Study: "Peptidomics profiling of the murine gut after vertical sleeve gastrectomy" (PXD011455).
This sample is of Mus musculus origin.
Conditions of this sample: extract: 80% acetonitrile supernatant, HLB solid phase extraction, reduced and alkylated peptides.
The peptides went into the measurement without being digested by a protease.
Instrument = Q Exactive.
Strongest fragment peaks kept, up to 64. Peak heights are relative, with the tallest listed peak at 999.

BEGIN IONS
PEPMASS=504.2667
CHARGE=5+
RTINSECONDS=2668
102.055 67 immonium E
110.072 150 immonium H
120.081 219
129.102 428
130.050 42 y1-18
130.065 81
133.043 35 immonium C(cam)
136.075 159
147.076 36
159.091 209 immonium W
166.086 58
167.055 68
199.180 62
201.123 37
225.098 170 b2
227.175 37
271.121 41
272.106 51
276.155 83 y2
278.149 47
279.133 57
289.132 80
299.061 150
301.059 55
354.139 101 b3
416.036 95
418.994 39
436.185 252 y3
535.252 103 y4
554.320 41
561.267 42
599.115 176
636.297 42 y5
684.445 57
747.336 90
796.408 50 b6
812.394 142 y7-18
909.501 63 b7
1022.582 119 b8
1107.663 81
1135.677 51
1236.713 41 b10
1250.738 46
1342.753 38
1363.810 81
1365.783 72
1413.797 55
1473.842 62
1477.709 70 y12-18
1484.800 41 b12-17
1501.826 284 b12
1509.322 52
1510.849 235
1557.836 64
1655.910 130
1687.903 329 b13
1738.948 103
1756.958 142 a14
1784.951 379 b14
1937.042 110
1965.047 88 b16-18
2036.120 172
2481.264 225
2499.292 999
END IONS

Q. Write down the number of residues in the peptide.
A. Residue count: 20.

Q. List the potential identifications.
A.
#1 SHEWKKLILTQHWPPTVC[Carbamidomethyl]KE, 0.99

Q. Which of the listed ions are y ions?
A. y2, y3, y4 and y5.

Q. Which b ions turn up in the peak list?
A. b2, b3, b6, b7, b8, b10, b12, b13 and b14.

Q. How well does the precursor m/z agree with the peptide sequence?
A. The computed m/z is 504.2672; the error is therefore -1.1 ppm.